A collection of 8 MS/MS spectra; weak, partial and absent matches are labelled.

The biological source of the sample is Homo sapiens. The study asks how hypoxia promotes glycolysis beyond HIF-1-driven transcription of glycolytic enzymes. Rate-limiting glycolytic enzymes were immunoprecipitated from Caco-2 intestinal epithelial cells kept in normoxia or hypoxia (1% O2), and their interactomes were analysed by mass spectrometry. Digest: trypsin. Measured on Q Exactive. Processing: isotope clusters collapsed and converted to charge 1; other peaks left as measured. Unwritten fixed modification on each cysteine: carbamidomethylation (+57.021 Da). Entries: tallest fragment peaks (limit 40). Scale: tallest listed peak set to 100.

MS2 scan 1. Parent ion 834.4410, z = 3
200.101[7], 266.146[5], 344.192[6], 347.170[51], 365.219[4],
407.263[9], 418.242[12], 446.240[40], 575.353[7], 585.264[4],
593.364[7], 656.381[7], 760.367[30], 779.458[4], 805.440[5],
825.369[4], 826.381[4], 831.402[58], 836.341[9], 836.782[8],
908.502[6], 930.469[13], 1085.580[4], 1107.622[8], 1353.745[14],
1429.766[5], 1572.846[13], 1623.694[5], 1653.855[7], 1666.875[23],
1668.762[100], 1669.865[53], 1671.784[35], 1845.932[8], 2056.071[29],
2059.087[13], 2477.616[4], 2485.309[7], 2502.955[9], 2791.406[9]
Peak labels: 760.367 is y7, 831.402 is y8, 930.469 is y9, 1845.932 is y18, 2056.071 is y20, 200.101 is b2, 347.170 is b3, 446.240 is b4, 656.381 is b6, 1353.745 is b13, 1107.622 is b11-H2O, 418.242 is a4, 407.263 is internal-VPLP, 593.364 is internal-PLPVSV
Peptide candidates:
1. AQFVPLPVSVSVEFAVAAT(-18.01)DCIAK	doubtful, 25%
2. AQFVPLPVSVSVEFAVAATD(-18.01)CIAK	doubtful, 10%
The doubt is over which residue is modified.

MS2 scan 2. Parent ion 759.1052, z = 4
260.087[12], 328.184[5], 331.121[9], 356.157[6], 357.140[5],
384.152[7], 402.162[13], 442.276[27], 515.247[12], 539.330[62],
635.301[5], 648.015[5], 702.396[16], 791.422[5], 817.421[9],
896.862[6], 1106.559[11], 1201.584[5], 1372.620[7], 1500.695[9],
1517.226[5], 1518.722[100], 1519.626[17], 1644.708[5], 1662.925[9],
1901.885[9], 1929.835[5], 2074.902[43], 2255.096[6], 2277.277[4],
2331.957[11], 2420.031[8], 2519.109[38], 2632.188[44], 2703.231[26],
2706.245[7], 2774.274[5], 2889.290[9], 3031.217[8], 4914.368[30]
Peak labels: 442.276 is y4, 539.330 is y5, 702.396 is y6, 817.421 is y7, 896.862 is y15(2+), 2074.902 is y18, 2420.031 is y21, 2519.109 is y22, 2632.188 is y23, 2703.231 is y24, 2774.274 is y25, 2889.290 is y26, 260.087 is b3, 331.121 is b4, 402.162 is b5, 515.247 is b6, 2331.957 is b22, 384.152 is b5-H2O, 328.184 is internal-IVD
Peptide candidates:
1. SGDAAIVDMVPGKPM(+15.99)CVESFSDYPPLGR with a sodium ion in place of a proton (+21.982 Da); the site is not settled	doubtful, 30%
2. SGDAAIVDM(+15.99)VPGKPMCVESFSDYPPLGR plus a sodium ion in place of a proton (+21.982 Da), site not determined	doubtful, 5%
The doubt is over which residue is modified.

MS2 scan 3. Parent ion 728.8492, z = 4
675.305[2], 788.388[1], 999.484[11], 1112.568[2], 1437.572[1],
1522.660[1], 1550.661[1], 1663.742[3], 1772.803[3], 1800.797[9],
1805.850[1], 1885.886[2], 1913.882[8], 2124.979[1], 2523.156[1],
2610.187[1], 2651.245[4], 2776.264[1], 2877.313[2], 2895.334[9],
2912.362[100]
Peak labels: 675.305 is y5, 788.388 is y6, 999.484 is y8, 1112.568 is y9, 1805.850 is y14, 2523.156 is y20, 2651.245 is y21, 1437.572 is b11, 1550.661 is b12, 1663.742 is b13, 1800.797 is b14, 1913.882 is b15, 2124.979 is b17, 2610.187 is b21, 1522.660 is a12, 1772.803 is a14, 1885.886 is a15, 2912.362 is precursor
Peptide candidates:
1. FNKEQQNAFYEILHLPNLNEEQR plus a potassium ion in place of a proton (+37.956 Da), site not determined	fairly confident, 90%

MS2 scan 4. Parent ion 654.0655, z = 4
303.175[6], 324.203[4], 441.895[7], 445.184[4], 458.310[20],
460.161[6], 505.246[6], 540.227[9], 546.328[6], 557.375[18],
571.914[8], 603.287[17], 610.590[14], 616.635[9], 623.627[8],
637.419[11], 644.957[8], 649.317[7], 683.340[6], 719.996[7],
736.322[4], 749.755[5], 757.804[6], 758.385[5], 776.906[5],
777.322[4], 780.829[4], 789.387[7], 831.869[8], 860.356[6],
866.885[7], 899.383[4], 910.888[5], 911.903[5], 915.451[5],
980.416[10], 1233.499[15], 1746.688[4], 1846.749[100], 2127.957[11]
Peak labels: no ion series assigned
Peptide candidates: no reliable match

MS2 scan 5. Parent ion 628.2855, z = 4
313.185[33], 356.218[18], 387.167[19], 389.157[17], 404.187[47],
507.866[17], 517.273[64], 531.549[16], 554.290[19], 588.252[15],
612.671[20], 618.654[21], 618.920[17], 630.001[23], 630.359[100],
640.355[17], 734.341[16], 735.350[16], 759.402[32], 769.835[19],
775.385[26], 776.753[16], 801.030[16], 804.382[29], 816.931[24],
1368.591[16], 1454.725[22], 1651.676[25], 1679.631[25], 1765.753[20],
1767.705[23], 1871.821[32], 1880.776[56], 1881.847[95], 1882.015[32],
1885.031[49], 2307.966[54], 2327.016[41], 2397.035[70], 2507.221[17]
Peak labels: 404.187 is y3, 517.273 is y4, 630.359 is y5, 759.402 is y6, 2397.035 is y20, 313.185 is b3, 1880.776 is b16, 387.167 is y3-NH3, 2307.966 is y19-H2O, 356.218 is internal-ELI
Peptide candidates:
1. IAQLEEELEEEQGNTELINDR plus a calcium ion in place of two protons (+37.947 Da), site not determined	tentative, 40%

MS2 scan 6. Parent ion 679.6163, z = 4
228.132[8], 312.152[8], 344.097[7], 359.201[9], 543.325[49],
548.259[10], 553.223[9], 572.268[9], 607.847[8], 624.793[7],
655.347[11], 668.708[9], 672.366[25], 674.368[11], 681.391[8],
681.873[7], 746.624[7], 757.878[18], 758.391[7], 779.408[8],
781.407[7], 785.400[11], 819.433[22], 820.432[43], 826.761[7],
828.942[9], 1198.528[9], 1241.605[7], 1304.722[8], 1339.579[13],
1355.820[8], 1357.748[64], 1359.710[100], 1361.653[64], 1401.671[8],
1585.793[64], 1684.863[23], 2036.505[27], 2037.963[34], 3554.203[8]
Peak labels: 543.325 is y5, 672.366 is y6, 819.433 is y7, 1401.671 is b12, 757.878 is b13(2+), 1585.793 is b14, 1684.863 is b15, 655.347 is y6-NH3
Peptide candidates:
1. IKEDEDDKTVLDLAVVLFET(-18.01)ATLR	doubtful, 20%
2. IKEDEDDKTVLDLAVVLFETAT(-18.01)LR	doubtful, 20%
The doubt is over which residue is modified.

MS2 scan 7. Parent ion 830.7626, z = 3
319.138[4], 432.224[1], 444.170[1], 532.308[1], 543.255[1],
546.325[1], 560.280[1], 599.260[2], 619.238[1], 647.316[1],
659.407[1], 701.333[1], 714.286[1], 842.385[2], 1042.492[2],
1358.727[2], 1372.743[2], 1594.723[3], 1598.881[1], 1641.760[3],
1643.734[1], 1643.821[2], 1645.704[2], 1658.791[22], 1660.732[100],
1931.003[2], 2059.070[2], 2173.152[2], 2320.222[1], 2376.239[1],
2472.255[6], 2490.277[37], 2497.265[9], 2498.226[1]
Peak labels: 546.325 is y5, 659.407 is y6, 1372.743 is y13, 1931.003 is y18, 2059.070 is y19, 2376.239 is y22, 319.138 is b3, 432.224 is b4, 560.280 is b5, 647.316 is b6, 543.255 is b5-NH3, 2490.277 is precursor
Peptide candidates:
1. NGFIQSLKDDPSQSTNVLGE(+14.02)AKK	doubtful, 20%
2. NGFIQSLKDDPSQSTNVLGEAK(+14.02)K	doubtful, 15%
The doubt is over which residue is modified.

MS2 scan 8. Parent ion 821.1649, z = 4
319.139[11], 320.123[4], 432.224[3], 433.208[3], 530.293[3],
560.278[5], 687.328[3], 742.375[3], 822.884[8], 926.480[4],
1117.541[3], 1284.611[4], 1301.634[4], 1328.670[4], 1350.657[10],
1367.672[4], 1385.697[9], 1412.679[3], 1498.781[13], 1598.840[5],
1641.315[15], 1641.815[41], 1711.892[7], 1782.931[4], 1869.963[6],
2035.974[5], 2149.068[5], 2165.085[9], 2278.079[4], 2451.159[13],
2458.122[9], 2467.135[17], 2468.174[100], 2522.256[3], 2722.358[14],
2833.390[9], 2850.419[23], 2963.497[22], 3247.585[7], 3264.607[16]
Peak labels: 530.293 is y5, 1328.670 is y12, 1385.697 is y13, 1498.781 is y14, 1711.892 is y16, 1782.931 is y17, 1869.963 is y18, 2722.358 is y26, 2850.419 is y27, 2963.497 is y28, 319.139 is b3, 432.224 is b4, 560.278 is b5, 1284.611 is b12, 1412.679 is b13, 926.480 is y18-H2O(2+), 2165.085 is y21-NH3, 2522.256 is y24-H2O, 2833.390 is y27-NH3, 1641.315 is precursor(2+), 1641.815 is precursor(2+) isotope
Peptide candidates:
1. NGFIQS(-18.01)LKDDPSQSANVLGEAQKLNDSQAPK	doubtful, 10%
2. NGFIQSLKD(-18.01)DPSQSANVLGEAQKLNDSQAPK	doubtful, 5%
3. NGFIQSLKDD(-18.01)PSQSANVLGEAQKLNDSQAPK	doubtful, 5%
4. NGFIQSLKDDPSQS(-18.01)ANVLGEAQKLNDSQAPK	doubtful, 5%
The doubt is over which residue is modified.